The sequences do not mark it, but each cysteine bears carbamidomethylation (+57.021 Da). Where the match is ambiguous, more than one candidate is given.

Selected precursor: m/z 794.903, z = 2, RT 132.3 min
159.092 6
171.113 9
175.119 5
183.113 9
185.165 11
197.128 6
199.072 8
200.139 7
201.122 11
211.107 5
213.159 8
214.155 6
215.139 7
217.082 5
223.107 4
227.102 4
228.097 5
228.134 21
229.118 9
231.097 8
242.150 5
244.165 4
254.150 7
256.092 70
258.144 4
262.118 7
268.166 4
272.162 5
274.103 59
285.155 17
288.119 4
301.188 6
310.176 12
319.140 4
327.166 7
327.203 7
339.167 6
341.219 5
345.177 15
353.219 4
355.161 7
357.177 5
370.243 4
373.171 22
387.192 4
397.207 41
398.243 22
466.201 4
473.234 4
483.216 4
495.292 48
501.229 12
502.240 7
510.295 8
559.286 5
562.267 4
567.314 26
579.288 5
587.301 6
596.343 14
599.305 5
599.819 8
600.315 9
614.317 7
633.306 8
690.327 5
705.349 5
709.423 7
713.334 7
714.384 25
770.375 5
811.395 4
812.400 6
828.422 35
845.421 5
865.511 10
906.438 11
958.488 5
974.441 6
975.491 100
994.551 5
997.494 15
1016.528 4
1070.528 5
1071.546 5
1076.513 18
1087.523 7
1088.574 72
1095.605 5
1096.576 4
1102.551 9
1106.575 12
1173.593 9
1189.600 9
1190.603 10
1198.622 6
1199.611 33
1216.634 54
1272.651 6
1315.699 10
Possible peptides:
  GSEVQIFNFGISYK	confident, 99%
Modified residues: none
Molecular formula: C74H109N17O22
Calculated mass: 1587.7933 Da
Matched intensity: 62%
Order taken from the database: G1-E3, Y13-K14
Marked peaks: y(2) at 310.176 | y(3) at 397.207 | y(4) at 510.295 | y(5) at 567.314 | y(6) at 714.384 | y(7) at 828.422 | y(8) at 975.491 | y(9) at 1088.574 | y(10) at 1216.634 | y(11) at 1315.699 | b(3) at 274.103 | b(4) at 373.171 | b(5) at 501.229 | b(6) at 614.317 | y(7)-NH3 at 811.395 | y(9)-NH3 at 1071.546 | y(10)-H2O at 1198.622 | y(10)-NH3 at 1199.611 | y(10)-H2O²⁺ at 599.819 | b(3)-H2O at 256.092 | b(4)-H2O at 355.161 | b(5)-H2O at 483.216 | a(4) at 345.177 | a(5) at 473.234 | internal GI at 171.113 | internal IS-H2O at 183.113 | internal SE-H2O at 199.072 | internal VQ-CO at 200.139 | internal IS at 201.122 | internal EV-H2O at 211.107 | internal QI-CO at 214.155 | internal SE at 217.082 | internal VQ at 228.134 | internal EV at 229.118 | internal QI at 242.150 | internal GIS at 258.144 | internal FN at 262.118 | internal NFG at 319.140 | internal EVQ-H2O at 339.167 | internal VQI at 341.219 | internal EVQ at 357.177

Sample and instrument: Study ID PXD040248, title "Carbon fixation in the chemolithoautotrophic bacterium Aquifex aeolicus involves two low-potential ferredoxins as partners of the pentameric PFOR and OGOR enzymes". Sample origin: Aquifex aeolicus. Conditions of this sample: strain: VF5; material: cells; medium: SME mineral medium with thiosulfate under H2/CO2; time: late exponential phase; extract: total protein extract (5% SDS), S-Trap digestion. The proteins had been digested by trypsin. Which instrument and fragmentation? Q Exactive and HCD.